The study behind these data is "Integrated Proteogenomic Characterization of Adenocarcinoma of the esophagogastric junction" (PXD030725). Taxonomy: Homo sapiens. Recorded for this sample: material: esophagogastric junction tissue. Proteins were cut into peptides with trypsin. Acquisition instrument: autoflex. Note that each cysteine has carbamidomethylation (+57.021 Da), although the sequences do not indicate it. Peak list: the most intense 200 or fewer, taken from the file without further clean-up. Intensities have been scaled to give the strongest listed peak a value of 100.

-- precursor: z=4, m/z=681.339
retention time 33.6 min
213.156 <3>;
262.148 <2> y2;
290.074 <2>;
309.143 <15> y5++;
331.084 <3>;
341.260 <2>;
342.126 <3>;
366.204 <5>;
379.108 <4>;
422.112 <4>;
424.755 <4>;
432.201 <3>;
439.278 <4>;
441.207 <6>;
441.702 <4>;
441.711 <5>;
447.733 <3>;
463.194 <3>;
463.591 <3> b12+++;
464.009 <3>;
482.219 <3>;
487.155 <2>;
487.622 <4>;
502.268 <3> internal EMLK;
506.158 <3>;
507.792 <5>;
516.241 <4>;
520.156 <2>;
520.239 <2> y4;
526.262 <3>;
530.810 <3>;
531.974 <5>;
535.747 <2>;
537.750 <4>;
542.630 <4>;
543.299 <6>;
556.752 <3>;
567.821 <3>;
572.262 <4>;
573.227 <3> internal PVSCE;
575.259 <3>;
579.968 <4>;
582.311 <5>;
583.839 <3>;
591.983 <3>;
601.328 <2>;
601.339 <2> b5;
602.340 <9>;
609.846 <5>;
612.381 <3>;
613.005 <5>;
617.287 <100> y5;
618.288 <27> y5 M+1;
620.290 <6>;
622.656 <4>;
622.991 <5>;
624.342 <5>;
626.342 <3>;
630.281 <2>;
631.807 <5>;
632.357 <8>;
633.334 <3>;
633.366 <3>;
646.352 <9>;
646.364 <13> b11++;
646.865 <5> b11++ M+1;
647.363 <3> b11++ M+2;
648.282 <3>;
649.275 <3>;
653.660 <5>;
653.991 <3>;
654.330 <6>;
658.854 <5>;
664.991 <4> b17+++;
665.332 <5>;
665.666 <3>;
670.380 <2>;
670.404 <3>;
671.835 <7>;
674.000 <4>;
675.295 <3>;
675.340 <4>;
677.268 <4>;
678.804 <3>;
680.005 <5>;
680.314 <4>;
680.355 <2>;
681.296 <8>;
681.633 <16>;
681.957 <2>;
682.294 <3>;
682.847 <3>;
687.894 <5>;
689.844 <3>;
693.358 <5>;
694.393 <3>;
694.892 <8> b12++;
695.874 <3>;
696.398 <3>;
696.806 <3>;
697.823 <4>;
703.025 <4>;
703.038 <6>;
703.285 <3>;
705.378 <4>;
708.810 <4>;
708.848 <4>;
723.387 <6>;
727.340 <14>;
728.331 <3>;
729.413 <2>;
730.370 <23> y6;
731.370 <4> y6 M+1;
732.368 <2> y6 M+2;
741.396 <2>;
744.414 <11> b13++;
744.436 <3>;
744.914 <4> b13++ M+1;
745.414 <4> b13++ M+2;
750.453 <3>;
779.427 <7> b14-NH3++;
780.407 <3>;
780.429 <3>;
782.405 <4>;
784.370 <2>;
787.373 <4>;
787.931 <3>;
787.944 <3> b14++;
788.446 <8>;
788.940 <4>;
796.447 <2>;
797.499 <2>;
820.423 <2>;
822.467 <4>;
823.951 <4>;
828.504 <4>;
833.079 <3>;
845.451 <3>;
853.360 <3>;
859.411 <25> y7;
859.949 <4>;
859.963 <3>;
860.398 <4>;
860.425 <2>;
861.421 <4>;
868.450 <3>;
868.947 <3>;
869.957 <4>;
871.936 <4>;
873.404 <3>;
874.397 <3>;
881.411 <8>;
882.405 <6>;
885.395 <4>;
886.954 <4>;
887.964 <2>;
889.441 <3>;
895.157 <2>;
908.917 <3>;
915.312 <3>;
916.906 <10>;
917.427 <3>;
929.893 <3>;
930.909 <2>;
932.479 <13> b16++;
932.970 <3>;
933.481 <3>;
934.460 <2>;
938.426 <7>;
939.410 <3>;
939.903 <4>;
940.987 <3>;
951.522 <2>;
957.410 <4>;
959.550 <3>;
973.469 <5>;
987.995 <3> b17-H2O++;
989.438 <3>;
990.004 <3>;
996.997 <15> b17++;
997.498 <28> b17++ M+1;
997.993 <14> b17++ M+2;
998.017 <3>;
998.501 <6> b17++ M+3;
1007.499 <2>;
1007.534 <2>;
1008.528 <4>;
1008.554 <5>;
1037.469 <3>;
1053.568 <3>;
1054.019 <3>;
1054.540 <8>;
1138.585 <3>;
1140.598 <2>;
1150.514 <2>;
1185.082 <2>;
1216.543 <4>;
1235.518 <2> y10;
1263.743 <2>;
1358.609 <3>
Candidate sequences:
- KVEMLKPHSQIPVSCEELPEESR (probable, 90%)
Formula: C116H192N32O39S2
Matched intensity: 35%
Bond coverage: 10 of 22
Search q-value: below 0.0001
From protein: Integrin alpha-L (ITGAL, P20701)
Position in protein: 831-853
Protein's organism: Homo sapiens
Order taken from the database: K1-L5, K6-I11, C15-E16, S22-R23